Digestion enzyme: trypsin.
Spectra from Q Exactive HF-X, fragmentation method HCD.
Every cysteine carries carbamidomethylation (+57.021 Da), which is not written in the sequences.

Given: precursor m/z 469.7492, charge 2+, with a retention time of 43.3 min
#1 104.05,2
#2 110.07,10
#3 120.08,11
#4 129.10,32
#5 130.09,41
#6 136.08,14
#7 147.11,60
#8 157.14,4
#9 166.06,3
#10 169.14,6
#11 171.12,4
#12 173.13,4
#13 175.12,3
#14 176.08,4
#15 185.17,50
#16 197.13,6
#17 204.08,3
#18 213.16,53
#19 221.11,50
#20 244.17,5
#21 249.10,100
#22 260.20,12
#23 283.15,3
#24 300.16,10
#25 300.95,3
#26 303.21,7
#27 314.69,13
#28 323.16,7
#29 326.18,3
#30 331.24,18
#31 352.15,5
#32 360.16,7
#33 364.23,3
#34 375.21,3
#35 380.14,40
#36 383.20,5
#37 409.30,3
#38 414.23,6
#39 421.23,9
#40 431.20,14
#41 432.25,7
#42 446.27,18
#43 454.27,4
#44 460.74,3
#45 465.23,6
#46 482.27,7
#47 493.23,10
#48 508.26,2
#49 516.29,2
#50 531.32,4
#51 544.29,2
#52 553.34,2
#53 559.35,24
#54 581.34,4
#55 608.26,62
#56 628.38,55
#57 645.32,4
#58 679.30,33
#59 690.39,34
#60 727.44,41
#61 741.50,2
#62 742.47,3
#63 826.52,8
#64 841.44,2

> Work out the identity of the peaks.
mz,ion
147.11,y1 +K
260.20,y2 +I
331.24,y3 +A
446.27,y4 +D
559.35,y5 +L
690.39,y6 +M
414.23,y7 2+ +H
249.10,b2 +(-17.03)-QH
380.14,b3 +M
493.23,b4 +L
608.26,b5 +D
679.30,b6 +A
129.10,y1-H2O
130.09,y1-NH3
221.11,a2
352.15,a3
465.23,a4
460.74,p-H2O 2+
300.16,int(LDA)
360.16,int(MLD)
431.20,int(MLDA)
104.05,immonium M
110.07,immonium H

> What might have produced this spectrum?
(-17.03)-QHMLDAIK
Estimated probability: 0.99
Probable co-eluting peptide: IVVPVEGVK (2+, m/z 470.31): b2 213.16, y3 303.21, y4 432.25, y5 531.32, y6 628.38, y7 727.44, y8 826.52